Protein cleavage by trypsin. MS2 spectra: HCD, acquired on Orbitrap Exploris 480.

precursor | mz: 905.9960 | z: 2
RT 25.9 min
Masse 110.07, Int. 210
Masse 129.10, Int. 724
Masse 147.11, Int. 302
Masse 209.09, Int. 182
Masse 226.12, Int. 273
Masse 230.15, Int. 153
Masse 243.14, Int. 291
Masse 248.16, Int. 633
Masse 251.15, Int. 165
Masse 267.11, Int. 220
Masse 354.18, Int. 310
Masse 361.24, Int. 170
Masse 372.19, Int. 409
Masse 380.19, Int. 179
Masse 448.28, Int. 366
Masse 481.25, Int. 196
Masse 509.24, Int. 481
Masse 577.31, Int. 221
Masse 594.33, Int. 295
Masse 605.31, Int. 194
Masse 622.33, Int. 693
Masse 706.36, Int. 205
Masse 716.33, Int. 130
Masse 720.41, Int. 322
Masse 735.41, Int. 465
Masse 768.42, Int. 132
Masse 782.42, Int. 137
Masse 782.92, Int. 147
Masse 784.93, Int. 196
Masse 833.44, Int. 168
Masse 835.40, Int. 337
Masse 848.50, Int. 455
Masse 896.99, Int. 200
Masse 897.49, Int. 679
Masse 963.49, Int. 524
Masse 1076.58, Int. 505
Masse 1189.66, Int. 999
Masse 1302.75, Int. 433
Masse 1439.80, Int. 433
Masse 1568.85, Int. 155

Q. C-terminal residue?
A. Lysine (K)

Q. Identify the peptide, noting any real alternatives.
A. NKEHILLKEEESLTK
Chance of being right: 99%

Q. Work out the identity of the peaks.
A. 110.07: imm H, 129.10: y1-H2O+, 147.11: y1+, 226.12: b2-NH3+, 230.15: y2-H2O+, 243.14: b2+, 248.16: y2+, 251.15: internal-HI, 267.11: internal-EH, 354.18: b3-H2O+, 361.24: y3+, 372.19: b3+, 380.19: internal-EHI, 448.28: y4+, 481.25: a4+, 509.24: b4+, 577.31: y5+, 594.33: a5+, 605.31: b5-NH3+, 622.33: b5+, 706.36: y6+, 720.41: y12++, 735.41: b6+, 782.42: b13++, 782.92: b13++ isotope, 784.93: y13++, 835.40: y7+, 848.50: b7+, 896.99: precursor-H2O++, 897.49: precursor-NH3++, 963.49: y8+, 1076.58: y9+, 1189.66: y10+, 1302.75: y11+, 1439.80: y12+, 1568.85: y13+

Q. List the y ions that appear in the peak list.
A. y1, y2, y3, y4, y5, y6, y7, y8, y9, y10, y11, y12 and y13.